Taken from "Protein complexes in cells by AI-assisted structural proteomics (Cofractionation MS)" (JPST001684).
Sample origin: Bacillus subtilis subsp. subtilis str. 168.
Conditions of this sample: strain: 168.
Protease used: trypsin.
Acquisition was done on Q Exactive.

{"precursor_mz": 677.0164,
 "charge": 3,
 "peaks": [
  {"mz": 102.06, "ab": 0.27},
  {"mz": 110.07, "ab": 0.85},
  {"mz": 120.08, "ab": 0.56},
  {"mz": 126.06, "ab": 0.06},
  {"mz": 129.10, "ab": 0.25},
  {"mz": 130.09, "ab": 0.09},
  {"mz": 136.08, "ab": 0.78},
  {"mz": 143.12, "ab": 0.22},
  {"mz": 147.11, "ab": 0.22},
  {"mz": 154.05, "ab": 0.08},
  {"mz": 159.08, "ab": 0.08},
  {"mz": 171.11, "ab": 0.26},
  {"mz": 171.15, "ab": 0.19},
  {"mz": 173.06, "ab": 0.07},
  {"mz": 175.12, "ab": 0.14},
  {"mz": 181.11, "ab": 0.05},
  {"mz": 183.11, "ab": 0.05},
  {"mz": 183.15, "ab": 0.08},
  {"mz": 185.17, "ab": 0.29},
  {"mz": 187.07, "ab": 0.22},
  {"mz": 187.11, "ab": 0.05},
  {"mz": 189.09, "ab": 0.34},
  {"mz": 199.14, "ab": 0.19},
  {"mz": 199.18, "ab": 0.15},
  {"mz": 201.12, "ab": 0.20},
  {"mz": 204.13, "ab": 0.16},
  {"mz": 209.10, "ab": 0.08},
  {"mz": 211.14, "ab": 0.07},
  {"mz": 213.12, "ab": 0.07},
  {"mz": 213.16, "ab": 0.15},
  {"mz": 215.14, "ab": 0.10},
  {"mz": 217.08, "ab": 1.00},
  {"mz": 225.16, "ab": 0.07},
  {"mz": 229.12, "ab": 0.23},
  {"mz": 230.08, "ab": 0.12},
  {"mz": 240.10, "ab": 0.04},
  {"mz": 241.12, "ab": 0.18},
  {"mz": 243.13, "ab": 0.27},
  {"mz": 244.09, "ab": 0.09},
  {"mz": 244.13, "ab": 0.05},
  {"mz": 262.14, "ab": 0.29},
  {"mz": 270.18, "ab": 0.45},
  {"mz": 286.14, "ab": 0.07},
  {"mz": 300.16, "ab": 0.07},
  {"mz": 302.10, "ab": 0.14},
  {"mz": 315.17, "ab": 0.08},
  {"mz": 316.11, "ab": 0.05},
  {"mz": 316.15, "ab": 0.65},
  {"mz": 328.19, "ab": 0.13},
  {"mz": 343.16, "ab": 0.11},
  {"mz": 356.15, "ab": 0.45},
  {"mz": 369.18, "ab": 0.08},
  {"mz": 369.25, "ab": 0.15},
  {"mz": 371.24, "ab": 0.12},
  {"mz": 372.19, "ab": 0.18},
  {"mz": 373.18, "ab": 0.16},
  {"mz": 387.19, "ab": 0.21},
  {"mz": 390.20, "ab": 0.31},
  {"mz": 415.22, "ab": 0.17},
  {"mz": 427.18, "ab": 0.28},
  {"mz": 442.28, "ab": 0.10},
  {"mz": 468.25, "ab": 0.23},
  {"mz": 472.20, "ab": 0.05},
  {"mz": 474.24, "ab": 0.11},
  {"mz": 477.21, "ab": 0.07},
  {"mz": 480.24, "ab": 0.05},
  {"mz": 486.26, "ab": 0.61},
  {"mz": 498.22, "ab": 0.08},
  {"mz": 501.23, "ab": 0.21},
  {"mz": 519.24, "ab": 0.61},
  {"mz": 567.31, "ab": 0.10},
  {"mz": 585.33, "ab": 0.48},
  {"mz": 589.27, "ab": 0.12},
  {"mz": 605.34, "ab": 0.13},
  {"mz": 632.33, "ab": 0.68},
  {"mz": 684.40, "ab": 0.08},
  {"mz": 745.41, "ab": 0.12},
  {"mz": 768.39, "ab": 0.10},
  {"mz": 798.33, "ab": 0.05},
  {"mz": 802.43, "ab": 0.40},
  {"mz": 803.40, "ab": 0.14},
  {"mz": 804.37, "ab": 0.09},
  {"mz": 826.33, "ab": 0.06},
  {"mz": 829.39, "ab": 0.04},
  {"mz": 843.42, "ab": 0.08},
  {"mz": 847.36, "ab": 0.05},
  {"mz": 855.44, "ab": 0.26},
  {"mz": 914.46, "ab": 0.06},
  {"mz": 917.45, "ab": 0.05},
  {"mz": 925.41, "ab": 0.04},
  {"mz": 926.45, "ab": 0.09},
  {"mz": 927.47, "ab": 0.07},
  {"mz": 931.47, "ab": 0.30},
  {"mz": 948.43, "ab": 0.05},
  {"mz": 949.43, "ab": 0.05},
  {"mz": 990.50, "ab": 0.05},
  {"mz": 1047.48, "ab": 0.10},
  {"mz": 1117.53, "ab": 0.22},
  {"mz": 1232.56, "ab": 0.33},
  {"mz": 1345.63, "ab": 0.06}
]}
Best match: SEVVAVVLDGEEGIIEQDK - 99%
Monoisotopic mass: 2028.0263 Da
Cleavages seen: 16 of 18
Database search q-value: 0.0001
Neutral mass: 2028.027 Da
Residues whose order the peaks leave open: S1-E2, G10-E11
Fragment ions: 217.08 = b2, 632.33 = y5, 316.15 = b3, 486.26 = b5, 519.24 = y4, 585.33 = b6, 270.18 = internal VVA, 802.43 = y7, 189.09 = a2, 1232.56 = y11, 390.20 = y3, 931.47 = y8, 185.17 = internal VL-CO, 262.14 = y2, 243.13 = internal IE, 102.06 = immonium E, 171.11 = internal VA, 129.10 = y1-H2O, 229.12 = internal EV, 468.25 = b5-H2O, 147.11 = y1, 187.07 = internal GE, 1117.53 = y10, 143.12 = internal VA-CO, 501.23 = y4-H2O, 201.12 = internal EV-CO, 199.14 = internal VV, 171.15 = internal VV-CO, 372.19 = y3-H2O, 415.22 = b4, 373.18 = y3-NH3, 213.16 = internal VL, 369.25 = internal VVAV, 302.10 = internal DGE, 328.19 = internal EVV, 745.41 = y6, 215.14 = internal IE-CO, 567.31 = b6-H2O, 130.09 = y1-NH3, 244.09 = internal QD, 159.08 = internal GE-CO, 684.40 = b7, 300.16 = internal EGI, 173.06 = internal DG, 286.14 = internal LDG, 1345.63 = y12, 316.11 = internal GEE